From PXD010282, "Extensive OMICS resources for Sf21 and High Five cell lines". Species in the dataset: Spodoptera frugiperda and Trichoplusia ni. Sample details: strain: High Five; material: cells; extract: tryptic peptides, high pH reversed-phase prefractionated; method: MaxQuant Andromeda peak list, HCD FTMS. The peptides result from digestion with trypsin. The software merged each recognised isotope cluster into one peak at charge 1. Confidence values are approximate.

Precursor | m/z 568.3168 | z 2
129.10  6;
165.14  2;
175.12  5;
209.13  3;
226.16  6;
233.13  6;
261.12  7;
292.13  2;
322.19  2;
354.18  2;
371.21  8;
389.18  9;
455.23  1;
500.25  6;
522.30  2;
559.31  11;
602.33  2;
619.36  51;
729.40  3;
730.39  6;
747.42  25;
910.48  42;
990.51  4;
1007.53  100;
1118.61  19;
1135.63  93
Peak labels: y1 175.12, y2 322.19, y4 522.30, y5 619.36, y6 747.42, y7 910.48, y8 1007.53, b2 226.16, y5-NH3 602.33, y6-H2O 729.40, y6-NH3 730.39, y8-NH3 990.51, b2-NH3 209.13, b3-H2O 371.21, b4-NH3 500.25, parent-H2O++ 559.31, parent 1135.63, PY-CO internal 233.13, PY internal 261.12, YQ internal 292.13
Peptide call: KPYQPTVFR (99%)
Modifications: none
Elemental formula: C54H82N14O13
Monoisotopic mass: 1134.6186 Da
Mass error: +0.4 ppm
Matched intensity: 91%
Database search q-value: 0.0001
Protein: Prolyl endopeptidase (LOC113496371, A0A7E5VSN9)
Location: 471-479
Neutral mass: 1134.619 Da